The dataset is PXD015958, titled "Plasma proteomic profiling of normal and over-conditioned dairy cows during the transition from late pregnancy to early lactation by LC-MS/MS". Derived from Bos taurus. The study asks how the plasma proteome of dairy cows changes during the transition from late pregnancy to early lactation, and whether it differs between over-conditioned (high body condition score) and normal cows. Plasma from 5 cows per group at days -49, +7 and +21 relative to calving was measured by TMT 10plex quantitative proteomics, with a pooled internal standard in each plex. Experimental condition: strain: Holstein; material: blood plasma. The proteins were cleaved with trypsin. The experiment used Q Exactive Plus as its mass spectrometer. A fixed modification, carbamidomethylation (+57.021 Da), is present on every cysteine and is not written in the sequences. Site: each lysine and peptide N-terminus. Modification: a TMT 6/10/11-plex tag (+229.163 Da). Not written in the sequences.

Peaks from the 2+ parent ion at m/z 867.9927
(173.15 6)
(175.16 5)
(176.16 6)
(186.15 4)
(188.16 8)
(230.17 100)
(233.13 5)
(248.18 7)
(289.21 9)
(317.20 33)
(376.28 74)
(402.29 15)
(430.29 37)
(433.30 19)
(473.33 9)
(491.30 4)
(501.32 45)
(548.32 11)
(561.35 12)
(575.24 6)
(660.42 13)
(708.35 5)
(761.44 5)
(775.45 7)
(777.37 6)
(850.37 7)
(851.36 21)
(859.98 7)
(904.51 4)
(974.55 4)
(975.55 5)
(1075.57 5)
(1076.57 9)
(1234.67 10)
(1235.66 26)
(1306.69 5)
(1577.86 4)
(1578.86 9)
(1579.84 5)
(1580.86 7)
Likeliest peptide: SLAPYAQDVQGK
Chance of being right: 0.99
Modifications: only the fixed ones | Matched intensity: 70% | Bond coverage: 9 of 11 | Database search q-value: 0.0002 | Organism: Bos taurus | Neutral mass: 1733.971 Da | Order taken from the database: P4-Y5, A6-Q7
Matched peaks: 376.28: y1 +K; 433.30: y2 +G; 561.35: y3 +Q; 660.42: y4 +V; 775.45: y5 +D; 974.55: y7 +AQ; 1234.67: y9 +PY; 317.20: b1 +S; 430.29: b2 +L; 501.32: b3 +A; 761.44: b5 +PY; 1075.57: b8 +AQD; 289.21: a1; 402.29: a2; 473.33: a3; 575.24: internal-PYAQD; 230.17: intact tag